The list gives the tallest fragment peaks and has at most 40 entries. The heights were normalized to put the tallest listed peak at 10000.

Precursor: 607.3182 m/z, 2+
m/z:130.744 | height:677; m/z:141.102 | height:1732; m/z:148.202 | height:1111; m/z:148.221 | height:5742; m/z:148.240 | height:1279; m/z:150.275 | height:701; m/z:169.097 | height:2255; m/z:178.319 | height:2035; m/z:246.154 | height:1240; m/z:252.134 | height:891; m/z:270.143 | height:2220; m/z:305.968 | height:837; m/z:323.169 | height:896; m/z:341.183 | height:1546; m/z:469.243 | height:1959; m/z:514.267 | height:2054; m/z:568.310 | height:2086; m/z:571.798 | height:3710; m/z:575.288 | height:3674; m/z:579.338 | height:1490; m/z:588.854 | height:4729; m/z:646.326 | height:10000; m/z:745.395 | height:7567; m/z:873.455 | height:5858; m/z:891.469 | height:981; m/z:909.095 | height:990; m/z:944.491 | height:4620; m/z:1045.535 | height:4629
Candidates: {"APTAQVASQQGR": "near certain, 99%"}
Formula: C49H84N18O18
Calculated monoisotopic mass: 1212.6211 Da
Backbone bonds with an ion: 7 of 11
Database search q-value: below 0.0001
Precursor neutral mass: 1212.622 Da
Peptide ends: one end was not made by the enzyme
Fragment assignments:
a2: 141.102
b2: 169.097
b3-H2O: 252.134
b3: 270.143
b4-H2O: 323.169
b4: 341.183
b5: 469.243
y10-H2O²⁺: 514.267
b6: 568.310
y11²⁺: 571.798
y5: 575.288
y6: 646.326
y7: 745.395
y8: 873.455
y9: 944.491
y10: 1045.535

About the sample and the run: The study covers Yarrowia lipolytica and Rhodotorula toruloides. The sample: strain: IFO0880; material: cells; method: label-free data-dependent acquisition, Orbitrap Fusion Lumos. Digestion: trypsin. Ions fragmented via HCD.